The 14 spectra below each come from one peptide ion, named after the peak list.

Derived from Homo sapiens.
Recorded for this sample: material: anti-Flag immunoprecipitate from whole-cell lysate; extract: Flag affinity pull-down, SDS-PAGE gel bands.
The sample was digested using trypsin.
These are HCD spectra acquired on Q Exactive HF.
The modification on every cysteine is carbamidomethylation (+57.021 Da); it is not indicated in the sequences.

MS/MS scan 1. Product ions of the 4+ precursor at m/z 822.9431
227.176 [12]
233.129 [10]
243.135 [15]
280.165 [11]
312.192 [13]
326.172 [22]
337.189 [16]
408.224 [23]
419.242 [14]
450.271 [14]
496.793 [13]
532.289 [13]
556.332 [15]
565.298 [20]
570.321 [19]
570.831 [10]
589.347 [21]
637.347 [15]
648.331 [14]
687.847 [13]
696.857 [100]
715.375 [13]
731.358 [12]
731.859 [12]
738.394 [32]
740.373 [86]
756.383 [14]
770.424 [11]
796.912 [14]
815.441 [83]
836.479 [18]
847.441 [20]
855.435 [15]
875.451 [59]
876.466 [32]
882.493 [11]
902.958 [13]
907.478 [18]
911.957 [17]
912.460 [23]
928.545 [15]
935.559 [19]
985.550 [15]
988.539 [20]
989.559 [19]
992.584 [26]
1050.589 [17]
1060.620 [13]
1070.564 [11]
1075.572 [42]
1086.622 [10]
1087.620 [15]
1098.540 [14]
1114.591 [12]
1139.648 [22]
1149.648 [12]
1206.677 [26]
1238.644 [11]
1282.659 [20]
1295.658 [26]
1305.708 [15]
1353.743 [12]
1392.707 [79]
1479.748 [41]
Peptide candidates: {"DVPLTIKDPAVGFLETISPGYSIHTYLWR": 0.99}
Monoisotopic mass: 3287.7231 Da
Protein match: Lysosomal acid glucosylceramidase (GBA1, P04062)
Location: 506-534
Peak annotations: 696.857 [y11^2] | 740.373 [y12^2] | 1392.707 [y11] | 875.451 [y6] | 1075.572 [y8] | 1479.748 [y12] | 738.394 [y5] | 1206.677 [b12] | 1295.658 [y10] | 912.460 [y15^2 13C] | 847.441 [y14^2] | 565.298 [y14^3] | 988.539 [y7] | 1050.589 [b10] | 911.957 [y15^2] | 637.347 [y4] | 243.135 [internal LE] | 796.912 [y13^2] | 648.331 [y10^2] | 902.958 [y15-18^2] | 687.847 [y11-18^2] | 312.192 [internal PLT] | 1353.743 [b13] | 731.859 [y12-17^2] | 1149.648 [b11] | 882.493 [b8] | 1238.644 [y9]

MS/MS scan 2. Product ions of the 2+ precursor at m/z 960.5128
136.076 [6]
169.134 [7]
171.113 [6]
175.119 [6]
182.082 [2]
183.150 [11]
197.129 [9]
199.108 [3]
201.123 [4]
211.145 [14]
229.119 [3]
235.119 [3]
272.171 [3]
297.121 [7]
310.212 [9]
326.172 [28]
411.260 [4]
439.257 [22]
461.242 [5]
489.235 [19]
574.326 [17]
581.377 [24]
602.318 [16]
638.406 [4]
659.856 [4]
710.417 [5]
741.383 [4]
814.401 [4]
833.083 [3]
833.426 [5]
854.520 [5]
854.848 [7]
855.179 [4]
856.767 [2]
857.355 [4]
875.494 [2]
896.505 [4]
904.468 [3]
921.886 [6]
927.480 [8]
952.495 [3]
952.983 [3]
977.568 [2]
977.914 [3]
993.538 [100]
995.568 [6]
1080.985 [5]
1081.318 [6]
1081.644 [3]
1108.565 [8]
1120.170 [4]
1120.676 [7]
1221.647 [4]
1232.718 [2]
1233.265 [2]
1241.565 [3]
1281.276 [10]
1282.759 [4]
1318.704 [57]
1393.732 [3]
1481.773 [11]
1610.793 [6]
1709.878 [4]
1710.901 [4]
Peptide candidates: {"LPVEYPLDPGEEPPIVR": 0.99}
Monoisotopic mass: 1919.0040 Da
Protein match: FERM domain-containing protein 4A (FRMD4A, Q9P2Q2)
Location: 423-439
Peak annotations: 993.538 [y9] | 1318.704 [y12] | 326.172 [internal PVE] | 581.377 [y5] | 439.257 [b4] | 489.235 [internal PVEY] | 574.326 [a5] | 602.318 [b5] | 211.145 [b2] | 183.150 [a2] | 1481.773 [y13] | 310.212 [b3] | 197.129 [internal PV] | 927.480 [b8] | 1108.565 [y10] | 169.134 [internal PV-28] | 175.119 [y1] | 136.076 [imm Y] | 1610.793 [y14] | 710.417 [y6] | 659.856 [y12^2] | 1221.647 [y11] | 741.383 [y13^2] | 201.123 [internal VE-28] | 411.260 [a4] | 1709.878 [y15] | 229.119 [internal VE]

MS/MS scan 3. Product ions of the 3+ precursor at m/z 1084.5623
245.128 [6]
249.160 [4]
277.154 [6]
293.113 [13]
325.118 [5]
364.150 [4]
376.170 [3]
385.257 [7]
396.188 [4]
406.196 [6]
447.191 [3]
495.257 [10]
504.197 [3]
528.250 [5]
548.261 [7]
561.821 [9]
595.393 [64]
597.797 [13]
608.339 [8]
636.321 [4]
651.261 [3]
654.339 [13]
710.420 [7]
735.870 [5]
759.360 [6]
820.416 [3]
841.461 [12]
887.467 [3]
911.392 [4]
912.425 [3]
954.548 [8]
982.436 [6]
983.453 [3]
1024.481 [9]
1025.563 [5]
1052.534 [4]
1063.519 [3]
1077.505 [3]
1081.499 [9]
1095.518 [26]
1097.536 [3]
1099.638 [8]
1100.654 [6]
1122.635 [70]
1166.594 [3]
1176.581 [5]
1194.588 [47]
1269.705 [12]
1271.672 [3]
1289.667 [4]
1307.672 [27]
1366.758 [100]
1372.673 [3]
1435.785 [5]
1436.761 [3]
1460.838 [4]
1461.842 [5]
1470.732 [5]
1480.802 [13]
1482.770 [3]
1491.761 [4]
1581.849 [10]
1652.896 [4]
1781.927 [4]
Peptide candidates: {"LPFMFTTGEAVLYEATNPFPAIMDPLPLR": 0.98}
Monoisotopic mass: 3250.6447 Da
Protein match: Aryl hydrocarbon receptor (AHR, P35869)
Location: 402-430
Peak annotations: 1366.758 [y12] | 1122.635 [y10] | 595.393 [y5] | 1194.588 [b11] | 1307.672 [b12] | 1095.518 [b10] | 1480.802 [y13] | 293.113 [internal YE] | 1269.705 [y11] | 841.461 [y7] | 1581.849 [y14] | 561.821 [y10^2] | 1024.481 [b9] | 954.548 [y8] | 710.420 [y6] | 385.257 [y3] | 406.196 [internal LYE] | 245.128 [internal PF] | 277.154 [internal LY] | 1176.581 [b11-18] | 1470.732 [b13] | 528.250 [internal PAIMD] | 636.321 [b5] | 249.160 [internal LY-28] | 1652.896 [y15] | 364.150 [internal YEA] | 1289.667 [b12-18] | 1781.927 [y16] | 376.170 [internal PFM] | 1166.594 [a11] | 1077.505 [b10-18]

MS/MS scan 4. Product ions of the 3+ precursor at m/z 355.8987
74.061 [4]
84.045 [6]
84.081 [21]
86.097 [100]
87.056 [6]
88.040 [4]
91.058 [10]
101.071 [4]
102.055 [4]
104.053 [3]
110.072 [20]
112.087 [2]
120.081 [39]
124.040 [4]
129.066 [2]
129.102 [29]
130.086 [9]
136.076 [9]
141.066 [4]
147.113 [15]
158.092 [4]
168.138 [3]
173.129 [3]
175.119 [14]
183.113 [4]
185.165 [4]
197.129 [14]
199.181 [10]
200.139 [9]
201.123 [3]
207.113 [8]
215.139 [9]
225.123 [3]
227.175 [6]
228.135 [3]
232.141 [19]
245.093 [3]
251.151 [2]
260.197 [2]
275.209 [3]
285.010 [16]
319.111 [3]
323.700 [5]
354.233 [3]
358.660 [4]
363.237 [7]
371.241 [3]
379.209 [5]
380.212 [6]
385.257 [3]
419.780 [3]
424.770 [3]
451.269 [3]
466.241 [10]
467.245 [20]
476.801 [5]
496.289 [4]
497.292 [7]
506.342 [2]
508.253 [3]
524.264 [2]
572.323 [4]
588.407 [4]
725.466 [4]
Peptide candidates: {"LNIHSIIKK": 0.99}
Monoisotopic mass: 1064.6706 Da
Protein match: Dynamin-binding protein (DNMBP, Q6XZF7)
Location: 992-1000
Peak annotations: 86.097 [imm L/I] | 129.102 [y1-18] | 84.081 [imm K-17] | 110.072 [imm H] | 147.113 [y1] | 130.086 [y1-17] | 200.139 [a2] | 363.237 [y6^2] | 87.056 [imm N] | 476.801 [y8^2] | 588.407 [y5] | 74.061 [y1^2] | 725.466 [y6] | 275.209 [y2] | 354.233 [y6-18^2] | 228.135 [b2] | 451.269 [internal IHSI] | 419.780 [y7^2]

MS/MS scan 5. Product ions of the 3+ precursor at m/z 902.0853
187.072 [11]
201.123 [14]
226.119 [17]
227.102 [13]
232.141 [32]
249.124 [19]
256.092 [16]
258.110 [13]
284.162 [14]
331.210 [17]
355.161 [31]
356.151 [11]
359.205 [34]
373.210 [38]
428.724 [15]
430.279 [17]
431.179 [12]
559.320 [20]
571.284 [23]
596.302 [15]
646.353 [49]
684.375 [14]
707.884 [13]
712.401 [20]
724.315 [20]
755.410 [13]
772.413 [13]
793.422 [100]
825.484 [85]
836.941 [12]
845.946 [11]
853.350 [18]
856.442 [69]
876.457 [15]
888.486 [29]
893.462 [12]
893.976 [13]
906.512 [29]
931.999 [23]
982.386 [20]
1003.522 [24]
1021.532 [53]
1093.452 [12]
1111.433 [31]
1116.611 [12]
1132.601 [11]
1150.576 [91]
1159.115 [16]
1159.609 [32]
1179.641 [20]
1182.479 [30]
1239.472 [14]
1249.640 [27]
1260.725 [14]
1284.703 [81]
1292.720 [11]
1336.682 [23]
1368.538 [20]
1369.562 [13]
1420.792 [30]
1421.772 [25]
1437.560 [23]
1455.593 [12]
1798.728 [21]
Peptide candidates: {"[Gln->pyro-Glu]-QPEKEEEEEAGESVEDIFSEVVGR": 0.90}
Monoisotopic mass: 2703.2035 Da
Protein match: ATP-dependent RNA helicase DDX54 (DDX54, Q8TDD1)
Location: 632-655
Peak annotations: 793.422 [y7] | 1150.576 [y10] | 1021.532 [y9] | 646.353 [y6] | 232.141 [y2] | 1111.433 [b9] | 1182.479 [b10] | 906.512 [y8] | 888.486 [y8-18] | 1249.640 [y11] | 1003.522 [y9-18] | 1437.560 [b13-18] | 1336.682 [y12] | 1798.728 [b16] | 1368.538 [b12] | 559.320 [y5] | 724.315 [b6] | 982.386 [b8] | 853.350 [b7] | 430.279 [y4] | 331.210 [y3] | 227.102 [internal PE] | 258.110 [internal EAG] | 431.179 [internal SVED] | 1093.452 [b9-18] | 1455.593 [b13] | 187.072 [internal GE]

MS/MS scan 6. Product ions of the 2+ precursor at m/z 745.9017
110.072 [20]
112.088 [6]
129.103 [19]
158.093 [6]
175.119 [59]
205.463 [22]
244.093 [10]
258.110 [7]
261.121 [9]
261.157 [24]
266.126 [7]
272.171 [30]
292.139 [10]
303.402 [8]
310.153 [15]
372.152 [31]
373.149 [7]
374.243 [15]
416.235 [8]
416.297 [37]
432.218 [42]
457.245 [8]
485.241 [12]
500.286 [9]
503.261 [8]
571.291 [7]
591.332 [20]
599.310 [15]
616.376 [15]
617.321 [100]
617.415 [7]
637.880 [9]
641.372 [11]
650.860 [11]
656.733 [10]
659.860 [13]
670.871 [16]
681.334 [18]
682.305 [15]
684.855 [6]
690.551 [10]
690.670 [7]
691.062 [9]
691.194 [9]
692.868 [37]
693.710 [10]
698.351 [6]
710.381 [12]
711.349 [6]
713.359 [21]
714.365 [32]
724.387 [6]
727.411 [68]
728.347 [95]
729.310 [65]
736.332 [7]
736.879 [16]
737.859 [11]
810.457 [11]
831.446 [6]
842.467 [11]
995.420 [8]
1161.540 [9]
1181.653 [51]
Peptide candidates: {"ATHPNKKPFTGHR": 0.99}
Monoisotopic mass: 1489.7902 Da
Protein match: E3 ubiquitin-protein ligase Midline-1 (MID1, O15344)
Location: 148-160
Peak annotations: 617.321 [y5] | 175.119 [y1] | 1181.653 [y10] | 714.365 [y6] | 110.072 [imm H] | 591.332 [y10^2] | 310.153 [b3] | 599.310 [y5-18] | 659.860 [y11^2] | 710.381 [y12^2] | 842.467 [y7] | 650.860 [y11-18^2] | 292.139 [b3-18] | 112.088 [imm R-17] | 158.093 [y1-17]

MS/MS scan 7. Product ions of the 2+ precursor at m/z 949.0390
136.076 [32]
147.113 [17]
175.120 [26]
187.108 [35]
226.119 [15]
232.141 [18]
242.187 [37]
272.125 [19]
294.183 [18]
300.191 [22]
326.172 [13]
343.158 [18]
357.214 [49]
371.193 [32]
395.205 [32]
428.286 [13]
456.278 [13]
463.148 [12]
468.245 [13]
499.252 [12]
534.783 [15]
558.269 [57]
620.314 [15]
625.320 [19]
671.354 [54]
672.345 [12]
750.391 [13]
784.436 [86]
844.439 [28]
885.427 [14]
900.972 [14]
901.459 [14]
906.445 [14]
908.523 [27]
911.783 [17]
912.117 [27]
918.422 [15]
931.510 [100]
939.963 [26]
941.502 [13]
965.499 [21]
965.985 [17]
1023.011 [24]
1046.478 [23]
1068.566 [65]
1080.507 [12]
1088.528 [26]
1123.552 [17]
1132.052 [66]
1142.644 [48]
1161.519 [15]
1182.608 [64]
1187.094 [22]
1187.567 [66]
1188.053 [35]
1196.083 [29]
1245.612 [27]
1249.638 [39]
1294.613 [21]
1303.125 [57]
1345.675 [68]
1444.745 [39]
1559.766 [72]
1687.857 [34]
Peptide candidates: {"SVILDNLPHPYAIAVFK": 0.90}
Monoisotopic mass: 1896.0509 Da
Protein match: Sortilin-related receptor (SORL1, Q92673)
Location: 954-970
Peak annotations: 1068.566 [b10-18] | 1142.644 [y10] | 1249.638 [b11] | 187.108 [b2] | 136.076 [imm Y] | 908.523 [y8] | 300.191 [b3] | 625.320 [b11^2] | 294.183 [y2] | 147.113 [y1]

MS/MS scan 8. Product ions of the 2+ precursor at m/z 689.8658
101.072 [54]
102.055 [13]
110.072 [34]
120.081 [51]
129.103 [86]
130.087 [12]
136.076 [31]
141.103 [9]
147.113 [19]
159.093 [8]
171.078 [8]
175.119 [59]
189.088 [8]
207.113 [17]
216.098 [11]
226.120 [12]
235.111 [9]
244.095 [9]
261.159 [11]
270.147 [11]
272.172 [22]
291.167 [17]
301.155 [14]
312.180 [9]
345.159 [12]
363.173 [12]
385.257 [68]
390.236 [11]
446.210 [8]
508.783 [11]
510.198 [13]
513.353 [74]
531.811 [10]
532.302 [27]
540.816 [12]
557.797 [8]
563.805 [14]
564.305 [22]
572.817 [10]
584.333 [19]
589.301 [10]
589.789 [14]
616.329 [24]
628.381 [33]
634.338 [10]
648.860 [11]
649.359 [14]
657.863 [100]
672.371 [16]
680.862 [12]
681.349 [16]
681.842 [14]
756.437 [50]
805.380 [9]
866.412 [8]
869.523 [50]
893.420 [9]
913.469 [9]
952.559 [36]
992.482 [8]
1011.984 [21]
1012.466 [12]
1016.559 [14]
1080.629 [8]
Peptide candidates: {"FSQM[Oxidation]LQDKPLR": 0.99}
Monoisotopic mass: 1377.7075 Da
Protein match: Coiled-coil domain-containing protein 86 (CCDC86, Q9H6F5)
Location: 254-264
Peak annotations: 657.863 [p-64^2] | 513.353 [y4] | 385.257 [y3] | 175.119 [y1] | 101.072 [imm Q] | 120.081 [imm F] | 756.437 [y6] | 869.523 [y7] | 952.559 [y8-64] | 628.381 [y5] | 616.329 [y10^2] | 564.305 [y9-17^2] | 584.333 [y10-64^2] | 207.113 [a2] | 681.349 [p-17^2] | 1016.559 [y8] | 563.805 [y9-18^2] | 510.198 [b4] | 345.159 [b3-18] | 540.816 [y9-64^2] | 680.862 [p-18^2] | 216.098 [internal SQ] | 508.783 [y8^2] | 572.817 [y9^2] | 244.095 [internal QD] | 235.111 [b2]

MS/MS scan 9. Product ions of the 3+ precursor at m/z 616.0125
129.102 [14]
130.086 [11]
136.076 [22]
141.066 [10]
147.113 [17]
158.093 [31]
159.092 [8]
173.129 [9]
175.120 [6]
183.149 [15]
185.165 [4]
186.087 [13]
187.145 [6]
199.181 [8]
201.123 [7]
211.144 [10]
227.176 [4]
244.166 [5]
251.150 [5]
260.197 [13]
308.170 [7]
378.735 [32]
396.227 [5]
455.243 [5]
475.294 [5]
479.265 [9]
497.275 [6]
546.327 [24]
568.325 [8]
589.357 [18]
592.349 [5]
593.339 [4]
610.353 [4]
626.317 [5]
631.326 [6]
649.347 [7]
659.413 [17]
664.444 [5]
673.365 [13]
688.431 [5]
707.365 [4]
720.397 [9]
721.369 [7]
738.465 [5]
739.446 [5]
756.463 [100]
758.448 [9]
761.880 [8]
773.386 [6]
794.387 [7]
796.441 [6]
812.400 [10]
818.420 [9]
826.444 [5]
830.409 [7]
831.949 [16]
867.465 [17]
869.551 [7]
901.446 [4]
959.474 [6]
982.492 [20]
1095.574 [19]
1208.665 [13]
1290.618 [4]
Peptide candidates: {"LGFFTTYFLPLANTLK": 0.99}
Monoisotopic mass: 1845.0077 Da
Protein match: RRP12-like protein (RRP12, Q5JTH9)
Location: 582-597
Peak annotations: 756.463 [y7] | 378.735 [y7^2] | 158.093 [internal AN-28] | 546.327 [y5] | 136.076 [imm Y] | 147.113 [y1] | 659.413 [y6] | 183.149 [internal LP-28] | 129.102 [y1-18] | 260.197 [y2] | 186.087 [internal AN] | 130.086 [y1-17] | 812.400 [b7-18] | 211.144 [internal LP] | 869.551 [y8] | 830.409 [b7] | 497.275 [internal PLANT] | 959.474 [b8-18] | 396.227 [internal PLAN] | 610.353 [internal PLANTL]

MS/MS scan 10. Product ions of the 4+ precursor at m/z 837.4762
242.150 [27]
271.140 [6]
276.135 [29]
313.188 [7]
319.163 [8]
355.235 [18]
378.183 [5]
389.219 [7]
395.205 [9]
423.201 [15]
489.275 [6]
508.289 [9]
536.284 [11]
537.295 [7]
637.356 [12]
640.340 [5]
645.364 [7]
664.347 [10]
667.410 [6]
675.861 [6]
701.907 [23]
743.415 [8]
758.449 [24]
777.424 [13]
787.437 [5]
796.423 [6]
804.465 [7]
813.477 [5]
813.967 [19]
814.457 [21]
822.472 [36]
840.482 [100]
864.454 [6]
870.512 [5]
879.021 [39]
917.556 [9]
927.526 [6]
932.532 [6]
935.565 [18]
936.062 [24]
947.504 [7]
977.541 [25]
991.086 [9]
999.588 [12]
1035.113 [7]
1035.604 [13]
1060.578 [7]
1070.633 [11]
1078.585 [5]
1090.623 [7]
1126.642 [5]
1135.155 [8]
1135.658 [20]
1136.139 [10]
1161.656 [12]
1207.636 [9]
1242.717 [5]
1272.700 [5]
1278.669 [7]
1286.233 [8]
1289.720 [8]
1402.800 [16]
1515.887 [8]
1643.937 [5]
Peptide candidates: {"GFAFIQLSTIEAAQLLQILQALHPPLTIDGK": 0.99}
Monoisotopic mass: 3345.8700 Da
Protein match: Isoform 2 of RNA-binding protein 10 (RBM10, P98175-2)
Location: 344-374
Peak annotations: 840.482 [y8] | 879.021 [y16^2] | 822.472 [y15^2] | 276.135 [b3] | 242.150 [internal IQ] | 977.541 [y9] | 936.062 [y17^2 13C] | 758.449 [y14^2] | 701.907 [y13^2] | 1135.658 [y21^2 13C] | 813.967 [y15-17^2] | 935.565 [y17^2] | 355.235 [internal IQL] | 1402.800 [y13] | 423.201 [b4] | 777.424 [b7] | 999.588 [y18^2] | 1161.656 [y11] | 637.356 [internal PPLTID] | 536.284 [b5] | 1070.633 [y20^2] | 664.347 [b6] | 395.205 [a4] | 508.289 [a5] | 991.086 [y18-17^2] | 1207.636 [b11] | 1135.155 [y21^2] | 1289.720 [y12] | 319.163 [y3] | 743.415 [y7] | 1515.887 [y14] | 947.504 [b9-18] | 645.364 [y12^2] | 537.295 [y10-17^2] | 1090.623 [y10] | 389.219 [internal FIQ] | 1278.669 [b12] | 1035.113 [y19^2] | 313.188 [internal AQL] | 1060.578 [b10-18] | 864.454 [b8] | 271.140 [internal AAQ] | 489.275 [y9^2] | 1272.700 [y12-17] | 1078.585 [b10] | 1126.642 [y21-17^2] | 813.477 [y15-18^2] | 1643.937 [y15] | 870.512 [y16-17^2]

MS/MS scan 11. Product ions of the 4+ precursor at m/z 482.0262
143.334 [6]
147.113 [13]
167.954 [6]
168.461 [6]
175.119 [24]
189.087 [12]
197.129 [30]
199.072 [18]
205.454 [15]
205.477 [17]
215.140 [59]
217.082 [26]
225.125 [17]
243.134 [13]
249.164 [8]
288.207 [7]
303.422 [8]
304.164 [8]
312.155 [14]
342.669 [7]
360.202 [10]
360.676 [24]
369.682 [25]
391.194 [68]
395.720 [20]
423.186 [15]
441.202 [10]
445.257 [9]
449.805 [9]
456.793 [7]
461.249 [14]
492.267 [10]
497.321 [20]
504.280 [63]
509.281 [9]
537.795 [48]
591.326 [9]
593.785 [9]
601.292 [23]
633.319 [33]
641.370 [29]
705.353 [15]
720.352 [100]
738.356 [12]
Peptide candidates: {"RTPHVQAVQGPLGSPPKR": 0.99}
Monoisotopic mass: 1924.0755 Da
Protein match: Plectin (PLEC, Q15149)
Location: 112-129
Peak annotations: 537.795 [b10^2] | 641.370 [y6] | 175.119 [y1] | 497.321 [y4] | 395.720 [b7^2] | 360.202 [b6^2] | 492.267 [b4] | 509.281 [b9^2] | 445.257 [b8^2] | 249.164 [y4^2]

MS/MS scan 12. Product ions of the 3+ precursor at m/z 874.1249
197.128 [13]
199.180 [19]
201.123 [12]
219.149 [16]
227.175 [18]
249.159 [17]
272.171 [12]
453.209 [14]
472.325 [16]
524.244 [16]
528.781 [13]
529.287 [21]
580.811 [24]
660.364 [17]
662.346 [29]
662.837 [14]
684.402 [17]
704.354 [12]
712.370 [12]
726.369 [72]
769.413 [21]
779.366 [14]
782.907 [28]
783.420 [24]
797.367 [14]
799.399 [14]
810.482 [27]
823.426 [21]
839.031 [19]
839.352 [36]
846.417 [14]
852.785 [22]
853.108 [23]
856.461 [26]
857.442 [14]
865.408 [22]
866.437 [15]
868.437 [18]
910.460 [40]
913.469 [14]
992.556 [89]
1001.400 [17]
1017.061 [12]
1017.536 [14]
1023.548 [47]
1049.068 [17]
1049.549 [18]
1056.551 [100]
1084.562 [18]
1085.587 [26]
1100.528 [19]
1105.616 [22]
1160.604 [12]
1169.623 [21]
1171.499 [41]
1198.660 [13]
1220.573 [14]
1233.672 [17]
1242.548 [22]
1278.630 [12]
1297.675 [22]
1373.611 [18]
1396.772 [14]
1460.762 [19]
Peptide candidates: {"VTDHATTALLHYQLPQM[Oxidation]PDVVVR": 0.99}
Monoisotopic mass: 2619.3479 Da
Protein match: Mediator of RNA polymerase II transcription subunit 27 (MED27, Q6P2C8)
Location: 242-264
Peak annotations: 1056.551 [y9] | 992.556 [y9-64] | 726.369 [b13^2] | 1023.548 [b10] | 910.460 [b9] | 662.346 [b12^2] | 782.907 [b14^2] | 580.811 [b11^2] | 852.785 [p-64^3] | 1297.675 [y11] | 1169.623 [y10] | 199.180 [internal LL-28] | 1460.762 [y12] | 868.437 [p-17^3] | 1084.562 [y19^2] | 227.175 [internal LL] | 684.402 [y6] | 1049.068 [y18^2] | 472.325 [y4] | 524.244 [b5] | 453.209 [b4] | 797.367 [b8] | 799.399 [y13^2] | 779.366 [b8-18] | 528.781 [y9^2] | 1017.061 [y18-64^2] | 201.123 [b2] | 1160.604 [b11]

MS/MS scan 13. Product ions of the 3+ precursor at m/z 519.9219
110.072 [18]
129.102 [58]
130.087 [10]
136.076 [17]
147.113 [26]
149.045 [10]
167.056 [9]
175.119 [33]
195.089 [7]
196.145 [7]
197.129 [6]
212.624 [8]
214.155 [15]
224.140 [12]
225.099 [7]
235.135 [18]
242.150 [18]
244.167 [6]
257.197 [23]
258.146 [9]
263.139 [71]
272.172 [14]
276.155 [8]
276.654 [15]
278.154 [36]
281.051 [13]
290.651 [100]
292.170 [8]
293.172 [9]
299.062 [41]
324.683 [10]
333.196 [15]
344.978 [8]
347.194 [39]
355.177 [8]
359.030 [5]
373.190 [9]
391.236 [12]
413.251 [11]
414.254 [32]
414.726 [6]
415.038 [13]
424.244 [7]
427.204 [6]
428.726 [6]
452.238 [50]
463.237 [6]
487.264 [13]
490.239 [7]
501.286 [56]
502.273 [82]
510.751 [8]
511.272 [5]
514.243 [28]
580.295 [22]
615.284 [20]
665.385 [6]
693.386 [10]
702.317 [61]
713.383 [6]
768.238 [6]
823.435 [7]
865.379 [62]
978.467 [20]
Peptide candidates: {"RGTHQLYSTSHDR": 0.99}
Monoisotopic mass: 1556.7444 Da
Protein match: U3 small nucleolar RNA-interacting protein 2 (RRP9, O43818)
Location: 251-263
Peak annotations: 290.651 [b5^2] | 865.379 [y7] | 702.317 [y6] | 452.238 [b4] | 347.194 [b6^2] | 175.119 [y1] | 514.243 [y4] | 580.295 [b5] | 615.284 [y5] | 978.467 [y8] | 110.072 [imm H] | 136.076 [imm Y] | 693.386 [b6] | 424.244 [a4] | 665.385 [a6] | 428.726 [b7^2] | 427.204 [y3] | 463.237 [b8-18^2]

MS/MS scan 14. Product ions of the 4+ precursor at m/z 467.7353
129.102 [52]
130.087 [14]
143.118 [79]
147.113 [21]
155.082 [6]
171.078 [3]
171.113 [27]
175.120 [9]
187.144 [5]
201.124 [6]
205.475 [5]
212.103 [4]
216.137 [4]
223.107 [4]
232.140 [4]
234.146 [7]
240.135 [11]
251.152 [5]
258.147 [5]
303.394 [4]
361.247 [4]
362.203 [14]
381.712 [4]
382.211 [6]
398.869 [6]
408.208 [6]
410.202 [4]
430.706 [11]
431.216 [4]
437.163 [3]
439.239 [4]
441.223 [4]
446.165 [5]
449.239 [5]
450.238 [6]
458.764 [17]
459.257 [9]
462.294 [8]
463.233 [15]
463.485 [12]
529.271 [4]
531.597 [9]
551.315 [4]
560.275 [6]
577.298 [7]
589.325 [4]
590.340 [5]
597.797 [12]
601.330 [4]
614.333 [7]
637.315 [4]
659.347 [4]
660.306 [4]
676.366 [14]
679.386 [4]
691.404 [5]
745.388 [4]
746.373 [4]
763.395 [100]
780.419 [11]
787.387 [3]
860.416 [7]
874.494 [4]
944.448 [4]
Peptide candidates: {"EKESTVHIETHQNTSK": 0.99}
Monoisotopic mass: 1866.9072 Da
Protein match: Ribosome quality control complex subunit NEMF (NEMF, O60524)
Location: 845-860
Peak annotations: 129.102 [y1-18] | 147.113 [y1] | 463.233 [p-18^4] | 130.087 [y1-17] | 597.797 [y10^2] | 463.485 [p-17^4] | 240.135 [b2-18] | 577.298 [y5] | 234.146 [y2] | 560.275 [y5-17] | 398.869 [y10^3] | 408.208 [y7^2] | 258.147 [b2] | 449.239 [y4] | 944.448 [y8] | 216.137 [y2-18] | 431.216 [b11^3] | 637.315 [b11-18^2] | 529.271 [y9^2]